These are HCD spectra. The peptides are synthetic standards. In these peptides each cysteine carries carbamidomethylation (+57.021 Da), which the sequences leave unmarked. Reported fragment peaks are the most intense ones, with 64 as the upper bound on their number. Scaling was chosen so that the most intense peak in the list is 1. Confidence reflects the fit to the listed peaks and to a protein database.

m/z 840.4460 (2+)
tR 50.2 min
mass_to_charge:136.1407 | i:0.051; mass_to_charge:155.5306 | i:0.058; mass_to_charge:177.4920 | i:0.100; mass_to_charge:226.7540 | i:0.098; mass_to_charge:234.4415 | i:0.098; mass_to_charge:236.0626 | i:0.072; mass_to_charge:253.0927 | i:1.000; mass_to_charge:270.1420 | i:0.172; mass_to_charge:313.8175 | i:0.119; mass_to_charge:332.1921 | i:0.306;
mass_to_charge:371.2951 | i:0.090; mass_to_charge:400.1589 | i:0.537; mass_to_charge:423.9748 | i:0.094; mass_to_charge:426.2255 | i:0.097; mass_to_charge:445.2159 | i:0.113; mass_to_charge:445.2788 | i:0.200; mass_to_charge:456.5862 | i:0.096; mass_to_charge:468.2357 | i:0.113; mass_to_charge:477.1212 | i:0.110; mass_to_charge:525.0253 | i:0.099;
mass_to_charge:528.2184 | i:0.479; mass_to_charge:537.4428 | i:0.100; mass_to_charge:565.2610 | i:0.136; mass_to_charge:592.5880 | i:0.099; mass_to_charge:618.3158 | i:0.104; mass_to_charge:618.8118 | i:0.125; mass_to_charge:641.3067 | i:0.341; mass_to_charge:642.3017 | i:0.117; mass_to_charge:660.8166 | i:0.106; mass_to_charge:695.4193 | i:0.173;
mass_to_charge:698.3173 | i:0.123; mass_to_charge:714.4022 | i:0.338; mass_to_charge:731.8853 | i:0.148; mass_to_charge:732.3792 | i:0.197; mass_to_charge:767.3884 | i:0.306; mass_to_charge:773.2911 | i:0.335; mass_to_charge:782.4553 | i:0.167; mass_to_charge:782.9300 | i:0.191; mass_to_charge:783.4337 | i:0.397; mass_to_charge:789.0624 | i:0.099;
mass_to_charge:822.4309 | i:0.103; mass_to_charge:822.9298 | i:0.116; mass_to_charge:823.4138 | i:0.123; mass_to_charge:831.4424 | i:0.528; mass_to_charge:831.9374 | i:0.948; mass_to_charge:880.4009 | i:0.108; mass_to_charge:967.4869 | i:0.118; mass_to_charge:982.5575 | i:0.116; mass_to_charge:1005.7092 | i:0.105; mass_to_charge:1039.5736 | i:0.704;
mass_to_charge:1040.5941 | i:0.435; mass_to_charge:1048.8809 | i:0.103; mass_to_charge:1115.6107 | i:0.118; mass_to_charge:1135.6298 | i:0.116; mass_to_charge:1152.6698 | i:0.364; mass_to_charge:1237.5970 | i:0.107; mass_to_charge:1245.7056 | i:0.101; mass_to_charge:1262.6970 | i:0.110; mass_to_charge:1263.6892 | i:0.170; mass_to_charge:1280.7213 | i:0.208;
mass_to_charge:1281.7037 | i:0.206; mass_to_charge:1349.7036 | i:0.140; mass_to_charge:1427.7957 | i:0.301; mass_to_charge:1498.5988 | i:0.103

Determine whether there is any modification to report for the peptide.
No reportable modification.

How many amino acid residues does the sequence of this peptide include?
15 residues long.

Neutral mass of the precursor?
Neutral mass = 2 × (m/z − 1.00728) = 1678.877 Da.

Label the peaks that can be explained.
332.1921 is y3, 445.2788 is y4, 695.4193 is y6, 782.4553 is y7, 982.5575 is y9, 1039.5736 is y10, 1152.6698 is y11, 1280.7213 is y12, 1427.7957 is y13, 714.4022 is y13 2+, 782.9300 is y14 2+, 253.0927 is b2, 400.1589 is b3, 528.2184 is b4, 641.3067 is b5, 698.3173 is b6, 618.3158 is b11 2+, 731.8853 is b13 2+, 767.3884 is b14 2+, 1135.6298 is y11-NH3, 1262.6970 is y12-H2O, 1263.6892 is y12-NH3, 831.4424 is p-H2O 2+, 831.9374 is p-NH3 2+, 618.8118 is b11 2+ isotope

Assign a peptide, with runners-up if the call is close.
DHFQLGSLSHLLNAK (near certain, 99%)

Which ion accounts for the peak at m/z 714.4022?
The peak at m/z 714.4022 belongs to y13 2+, i.e. the last 13 residues (FQLGSLSHLLNAK), charge 2+.

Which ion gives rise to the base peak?
The m/z 253.0927 peak is b2, meaning the first 2 residues (DH), charge 1+.

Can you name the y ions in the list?
y3, y4, y6, y7, y9, y10, y11, y12, y13 and y14.

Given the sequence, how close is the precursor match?
The calculated m/z equals 840.4468; accordingly, the error equals -1.0 ppm.